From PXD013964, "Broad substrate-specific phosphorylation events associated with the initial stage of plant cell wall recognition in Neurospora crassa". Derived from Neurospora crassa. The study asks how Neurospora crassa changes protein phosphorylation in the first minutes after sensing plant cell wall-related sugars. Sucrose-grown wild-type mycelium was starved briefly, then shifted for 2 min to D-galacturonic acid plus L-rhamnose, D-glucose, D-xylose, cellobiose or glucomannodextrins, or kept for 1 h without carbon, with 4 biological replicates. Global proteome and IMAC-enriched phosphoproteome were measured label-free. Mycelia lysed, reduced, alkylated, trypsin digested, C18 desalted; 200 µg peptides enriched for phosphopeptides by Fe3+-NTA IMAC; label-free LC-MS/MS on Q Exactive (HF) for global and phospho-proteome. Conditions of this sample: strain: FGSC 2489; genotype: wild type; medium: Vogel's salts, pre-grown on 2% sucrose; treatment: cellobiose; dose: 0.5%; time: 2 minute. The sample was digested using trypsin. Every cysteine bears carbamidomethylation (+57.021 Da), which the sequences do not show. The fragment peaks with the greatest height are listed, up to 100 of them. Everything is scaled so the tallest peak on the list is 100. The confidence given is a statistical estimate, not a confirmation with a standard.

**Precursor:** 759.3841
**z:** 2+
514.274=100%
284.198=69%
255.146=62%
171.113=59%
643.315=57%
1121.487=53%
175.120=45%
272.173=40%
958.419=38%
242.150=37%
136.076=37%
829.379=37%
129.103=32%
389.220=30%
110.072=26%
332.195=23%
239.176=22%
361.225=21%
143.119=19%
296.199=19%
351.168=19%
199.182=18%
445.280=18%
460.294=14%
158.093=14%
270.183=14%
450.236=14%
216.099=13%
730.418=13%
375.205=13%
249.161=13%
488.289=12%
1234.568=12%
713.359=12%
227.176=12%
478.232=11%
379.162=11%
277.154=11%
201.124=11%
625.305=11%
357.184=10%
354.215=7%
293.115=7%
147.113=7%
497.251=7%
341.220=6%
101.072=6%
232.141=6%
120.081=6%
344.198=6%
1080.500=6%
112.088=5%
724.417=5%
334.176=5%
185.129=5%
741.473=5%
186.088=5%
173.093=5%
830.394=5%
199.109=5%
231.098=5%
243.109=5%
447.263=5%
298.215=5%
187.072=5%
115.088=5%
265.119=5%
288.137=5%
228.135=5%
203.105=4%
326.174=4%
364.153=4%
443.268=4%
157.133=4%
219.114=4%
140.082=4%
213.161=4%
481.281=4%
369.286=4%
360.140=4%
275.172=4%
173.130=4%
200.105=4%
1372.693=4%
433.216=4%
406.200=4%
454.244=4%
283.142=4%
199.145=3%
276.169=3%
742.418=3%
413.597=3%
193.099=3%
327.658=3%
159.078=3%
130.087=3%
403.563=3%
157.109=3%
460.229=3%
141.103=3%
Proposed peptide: VAIIYEADEPGQGR (prob. 99%)
Elemental formula: C66H104N18O23
Theoretical neutral mass: 1516.7522 Da
Precursor mass error: +1.0 ppm
Matched intensity: 50%
Bond coverage: 9 of 13
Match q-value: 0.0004
Protein: Acetyl-coenzyme A synthetase (acu-5, P16929)
Position in protein: 111-124
Organism: Neurospora crassa
Precursor neutral mass: 1516.754 Da
Residues the ladder does not order: V1-A2, A7-D8, P10-Q12
Peaks accounted for:
m/z 514.274: y5
m/z 284.198: b3
m/z 171.113: b2
m/z 643.315: y6
m/z 1121.487: y10
m/z 175.120: y1
m/z 958.419: y9
m/z 136.076: imm. Y
m/z 829.379: y8
m/z 143.119: a2
m/z 199.182: int(II-CO)
m/z 158.093: y1-NH3
m/z 249.161: int(IY-CO)
m/z 1234.568: y11
m/z 227.176: int(II)
m/z 277.154: int(IY)
m/z 625.305: y6-H2O
m/z 293.115: int(YE)
m/z 497.251: y5-NH3
m/z 101.072: imm. Q
m/z 232.141: y2
m/z 112.088: imm. R-NH3
m/z 185.129: int(AI)
m/z 186.088: int(GQ)
m/z 243.109: int(GQG)
m/z 298.215: int(AII)
m/z 187.072: int(AD)
m/z 265.119: int(YE-CO)
m/z 364.153: int(YEA)
m/z 157.133: int(AI-CO)
m/z 406.200: int(IYE)
m/z 283.142: int(PGQ)
m/z 742.418: b7-H2O
m/z 159.078: int(AD-CO)
m/z 157.109: y1-H2O